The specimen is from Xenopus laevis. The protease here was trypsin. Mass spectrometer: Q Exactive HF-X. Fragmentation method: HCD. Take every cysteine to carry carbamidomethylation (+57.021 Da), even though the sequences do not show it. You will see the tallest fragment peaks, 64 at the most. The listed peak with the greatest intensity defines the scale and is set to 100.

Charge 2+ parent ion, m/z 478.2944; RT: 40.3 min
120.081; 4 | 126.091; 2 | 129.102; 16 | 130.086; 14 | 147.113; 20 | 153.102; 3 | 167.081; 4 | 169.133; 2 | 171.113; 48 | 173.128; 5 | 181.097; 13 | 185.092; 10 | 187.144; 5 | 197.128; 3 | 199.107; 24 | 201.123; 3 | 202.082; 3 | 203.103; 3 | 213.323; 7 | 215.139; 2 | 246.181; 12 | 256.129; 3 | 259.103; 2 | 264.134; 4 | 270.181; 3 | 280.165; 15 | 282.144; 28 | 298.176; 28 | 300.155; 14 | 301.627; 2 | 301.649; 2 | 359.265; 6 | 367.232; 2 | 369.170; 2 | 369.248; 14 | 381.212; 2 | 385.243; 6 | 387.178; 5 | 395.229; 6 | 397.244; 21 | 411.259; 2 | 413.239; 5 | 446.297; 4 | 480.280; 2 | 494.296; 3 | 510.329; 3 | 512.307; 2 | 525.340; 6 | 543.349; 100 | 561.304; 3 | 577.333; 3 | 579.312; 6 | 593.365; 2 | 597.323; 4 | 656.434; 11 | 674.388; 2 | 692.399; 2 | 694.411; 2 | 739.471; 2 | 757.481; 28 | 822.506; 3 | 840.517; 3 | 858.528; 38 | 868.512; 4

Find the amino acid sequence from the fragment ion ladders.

Converting the precursor at m/z 478.2944 (2+) to neutral mass gives 954.574 Da.

y series, reading in from the C-terminus, initial value water plus a proton (19.018):
y1 147.113: +128.095 = K
y2 246.181: +99.068 = V
y3 359.265: +113.084 = L/I
y4 446.297: +87.032 = S
y5 543.349: +97.052 = P
y6 656.434: +113.085 = L/I
y7 757.481: +101.047 = T
y8 858.528: +101.047 = T
Step from the last y ion to MH+: 97.05 = P

With a proton (1.007) as the starting point, the b ladder from the N-terminus reads:
b2 199.107: +198.100 = possibly P + T
b3 300.155: +101.048 = T
b4 413.239: +113.084 = L/I
b6 597.323: +184.084 = possibly P + S
Remainder from the last b ion to MH+ minus water: 340.25 = a stretch of undetermined residues

It matches PTTIPSLVK, which is 954.575 Da by calculation. The mass differences alone cannot distinguish L from I.

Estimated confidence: 0.99
Matched peaks:
- y1-H2O, 129.102
- y1-NH3, 130.086
- y1, 147.113
- int PS-H2O, 167.081
- a2, 171.113
- int SL-CO, 173.128
- b2-H2O, 181.097
- int PS, 185.092
- b2, 199.107
- int SL, 201.123
- int TT, 203.103
- y4-NH3^2+, 215.139
- y2, 246.181
- int IPS-H2O, 280.165
- b3-H2O, 282.144
- int IPS, 298.176
- b3, 300.155
- y3, 359.265
- a4, 385.243
- b4-H2O, 395.229
- int PSLV, 397.244
- int IPSL, 411.259
- b4, 413.239
- y4, 446.297
- y5-H2O, 525.340
- y5, 543.349
- b6-H2O, 579.312
- b6, 597.323
- y6, 656.434
- b7-H2O, 692.399
- y7-H2O, 739.471
- y7, 757.481
- y8-H2O, 840.517
- y8, 858.528